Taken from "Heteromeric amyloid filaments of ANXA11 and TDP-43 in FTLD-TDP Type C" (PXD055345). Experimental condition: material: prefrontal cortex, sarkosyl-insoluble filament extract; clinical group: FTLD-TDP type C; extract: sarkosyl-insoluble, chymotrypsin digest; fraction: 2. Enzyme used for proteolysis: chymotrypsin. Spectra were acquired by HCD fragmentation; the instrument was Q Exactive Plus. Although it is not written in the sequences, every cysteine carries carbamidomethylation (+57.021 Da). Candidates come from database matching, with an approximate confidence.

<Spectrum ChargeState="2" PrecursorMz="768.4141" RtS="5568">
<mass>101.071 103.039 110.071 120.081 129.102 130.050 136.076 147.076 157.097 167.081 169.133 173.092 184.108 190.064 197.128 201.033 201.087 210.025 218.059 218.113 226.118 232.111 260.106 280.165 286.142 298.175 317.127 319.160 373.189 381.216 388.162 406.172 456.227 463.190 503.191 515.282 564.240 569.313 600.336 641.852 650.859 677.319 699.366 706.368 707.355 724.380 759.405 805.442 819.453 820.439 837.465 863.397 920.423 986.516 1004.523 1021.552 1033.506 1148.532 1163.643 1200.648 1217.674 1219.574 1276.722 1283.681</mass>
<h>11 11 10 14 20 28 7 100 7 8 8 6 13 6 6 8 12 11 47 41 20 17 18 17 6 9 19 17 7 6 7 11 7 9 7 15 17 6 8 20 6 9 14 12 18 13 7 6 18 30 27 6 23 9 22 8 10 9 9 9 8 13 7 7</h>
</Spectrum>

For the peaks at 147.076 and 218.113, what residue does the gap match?
The residue matching the gap of 71.037 is alanine (A), residue mass 71.037.

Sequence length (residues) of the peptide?
Its length is 14 residues.

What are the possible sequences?
QMITIHLPSPVTAQ
How sure: 99%
Close rivals: none close

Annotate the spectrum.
[(147.076, "y1 +Q"), (218.113, "y2 +A"), (319.160, "y3 +T"), (515.282, "y5 +PV"), (699.366, "y7 +PS"), (1163.643, "y11"), (1276.722, "y12 +I"), (260.106, "b2 +QM"), (373.189, "b3 +I"), (724.380, "b6 +TIH"), (837.465, "b7 +L"), (1021.552, "b9 +PS"), (1217.674, "b11 +PV"), (130.050, "y1-NH3"), (201.087, "y2-NH3"), (456.227, "b4-H2O"), (569.313, "b5-H2O"), (706.368, "b6-H2O"), (707.355, "b6-NH3"), (819.453, "b7-H2O"), (820.439, "b7-NH3"), (1004.523, "b9-NH3"), (1200.648, "b11-NH3"), (600.336, "b11-H2O^2"), (650.859, "b12-H2O^2"), (101.071, "a1"), (232.111, "a2"), (759.405, "parent-H2O^2"), (169.133, "int(PV-CO)"), (173.092, "int(TA)"), (197.128, "int(PV)"), (280.165, "int(LPS-H2O)"), (298.175, "int(LPS)"), (381.216, "int(PSPV)"), (110.071, "immonium H")]

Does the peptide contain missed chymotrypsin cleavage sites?
Count: 0.

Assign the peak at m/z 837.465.
The ion b7 accounts for m/z 837.465: the first 7 residues (QMITIHL), charge 1+.

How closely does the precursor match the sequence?
The calculated m/z is 768.4162, so the error is -2.7 ppm.